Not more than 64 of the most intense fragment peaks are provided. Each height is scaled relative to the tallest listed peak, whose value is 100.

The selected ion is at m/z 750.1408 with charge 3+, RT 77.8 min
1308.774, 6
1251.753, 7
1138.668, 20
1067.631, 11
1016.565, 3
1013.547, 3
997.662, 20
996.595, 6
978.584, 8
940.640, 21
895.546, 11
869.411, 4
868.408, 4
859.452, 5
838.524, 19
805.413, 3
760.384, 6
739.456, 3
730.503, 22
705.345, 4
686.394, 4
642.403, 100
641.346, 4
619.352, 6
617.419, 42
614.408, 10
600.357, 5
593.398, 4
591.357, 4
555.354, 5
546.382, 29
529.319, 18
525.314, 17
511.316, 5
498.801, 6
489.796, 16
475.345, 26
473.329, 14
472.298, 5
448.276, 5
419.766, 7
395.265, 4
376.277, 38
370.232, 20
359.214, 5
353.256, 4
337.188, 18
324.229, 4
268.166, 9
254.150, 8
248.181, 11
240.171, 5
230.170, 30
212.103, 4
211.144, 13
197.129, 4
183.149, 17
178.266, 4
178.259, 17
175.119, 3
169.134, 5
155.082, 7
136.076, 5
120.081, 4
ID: [+229.1629]-ELGLPVGTAAIGPIIAAVK[+229.1629] (confidence 0.99)
Molecular formula: C99[13C]8H184N22[15N]2O27; Precursor error: +1.5 ppm; Intensity explained: 70%; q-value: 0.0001; Protein match: Zinc phosphodiesterase ELAC protein 2 (Elac2, A0A9J7GFK2); Taxon: Cricetulus griseus; Neutral mass: 2247.401 Da
Peak labels:
* 155.082 = int. GP
* 169.134 = int. PV-CO
* 183.149 = int. LP-CO
* 197.129 = int. PV
* 211.144 = int. LP
* 230.170 = tag ion
* 254.150 = int. PVG
* 268.166 = int. GLP
* 324.229 = int. PII
* 359.214 = b1
* 376.277 = y1
* 395.265 = int. PIIA
* 472.298 = b2
* 475.345 = y2
* 529.319 = b3
* 546.382 = y3
* 614.408 = a4
* 617.419 = y4
* 642.403 = b4
* 730.503 = y5
* 739.456 = b5
* 838.524 = b6
* 895.546 = b7
* 940.640 = y7
* 978.584 = b8-H2O
* 996.595 = b8
* 997.662 = y8
* 1067.631 = b9
* 1138.668 = b10
* 1251.753 = b11
* 1308.774 = b12

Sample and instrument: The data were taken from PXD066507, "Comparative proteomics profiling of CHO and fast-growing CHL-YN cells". Taxonomy: Cricetulus griseus. Experimental condition: tmt channels: CHO-K1-IgG cells, CHL-YN-IgG cells, lung tissue (triplicates); fraction: 24. The sample was digested using trypsin. Fragment spectra were generated by HCD and measured on Orbitrap Fusion Lumos.